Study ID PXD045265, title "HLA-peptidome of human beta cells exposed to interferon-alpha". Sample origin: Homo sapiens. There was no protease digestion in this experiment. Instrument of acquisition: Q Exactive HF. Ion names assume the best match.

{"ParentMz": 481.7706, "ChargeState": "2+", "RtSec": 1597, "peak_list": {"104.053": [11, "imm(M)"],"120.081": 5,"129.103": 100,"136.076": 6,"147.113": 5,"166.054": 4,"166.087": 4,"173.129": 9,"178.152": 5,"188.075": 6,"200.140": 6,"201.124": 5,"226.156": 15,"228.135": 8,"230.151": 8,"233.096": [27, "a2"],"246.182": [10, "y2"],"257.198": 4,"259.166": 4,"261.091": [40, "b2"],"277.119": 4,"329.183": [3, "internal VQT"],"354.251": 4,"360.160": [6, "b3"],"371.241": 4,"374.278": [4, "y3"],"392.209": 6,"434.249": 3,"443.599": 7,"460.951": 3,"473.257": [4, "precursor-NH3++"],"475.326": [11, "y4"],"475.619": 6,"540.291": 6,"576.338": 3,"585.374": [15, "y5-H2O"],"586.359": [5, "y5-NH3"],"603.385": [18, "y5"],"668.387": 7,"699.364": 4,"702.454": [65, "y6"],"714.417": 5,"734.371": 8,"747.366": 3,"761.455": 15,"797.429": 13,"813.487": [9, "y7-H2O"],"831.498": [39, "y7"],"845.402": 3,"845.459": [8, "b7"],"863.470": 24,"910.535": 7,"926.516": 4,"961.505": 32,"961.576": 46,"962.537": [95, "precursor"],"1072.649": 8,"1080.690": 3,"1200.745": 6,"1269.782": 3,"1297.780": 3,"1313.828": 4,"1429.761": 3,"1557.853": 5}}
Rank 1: MEVQTKKV (almost certain)
PTMs: none; Chemical formula: C41H75N11O13S; Theoretical neutral mass: 961.5267 Da; Bond coverage: 7 of 7; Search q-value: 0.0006; Taxon: Homo sapiens; Precursor neutral mass: 961.527 Da; Residues whose order the peaks leave open: none